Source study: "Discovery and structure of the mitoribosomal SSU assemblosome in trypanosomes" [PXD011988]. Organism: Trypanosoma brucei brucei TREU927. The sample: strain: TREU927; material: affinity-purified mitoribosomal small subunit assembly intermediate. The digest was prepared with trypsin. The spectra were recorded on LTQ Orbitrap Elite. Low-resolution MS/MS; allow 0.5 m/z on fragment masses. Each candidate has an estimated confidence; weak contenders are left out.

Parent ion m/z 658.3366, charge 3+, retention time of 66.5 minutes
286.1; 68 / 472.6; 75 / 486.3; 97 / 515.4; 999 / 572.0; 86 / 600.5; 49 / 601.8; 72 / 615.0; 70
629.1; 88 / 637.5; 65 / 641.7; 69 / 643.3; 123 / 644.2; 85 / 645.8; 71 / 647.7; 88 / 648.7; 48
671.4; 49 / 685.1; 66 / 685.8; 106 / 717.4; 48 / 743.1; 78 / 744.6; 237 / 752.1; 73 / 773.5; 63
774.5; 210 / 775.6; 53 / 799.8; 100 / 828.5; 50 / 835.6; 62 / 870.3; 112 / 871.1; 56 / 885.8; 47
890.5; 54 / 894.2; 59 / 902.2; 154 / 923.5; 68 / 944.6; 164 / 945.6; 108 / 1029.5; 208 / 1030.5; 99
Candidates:
- GLPAFPTFIPPEDEDLSK (0.90)
Monoisotopic mass: 1971.9830 Da; Share of listed intensity explained: 52%; Bond coverage: 6 of 17; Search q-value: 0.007; From protein: Large ribosomal subunit protein uL3m (Tb03.5L5.850, Q580R4); Residues: 356-373; Precursor neutral mass: 1971.988 Da; Stretches of unproven order: G1-L2, P3-F5, P6-F8, E12-L16, S17-K18
What each peak is: 486.3 (b5), 515.4 (y9 2+), 572.0 (y10 2+), 744.6 (y13 2+), 835.6 (y7), 870.3 (b16 2+), 902.2 (y16 2+), 944.6 (b9), 945.6 (b9 isotope), 1029.5 (y9), 1030.5 (y9 isotope)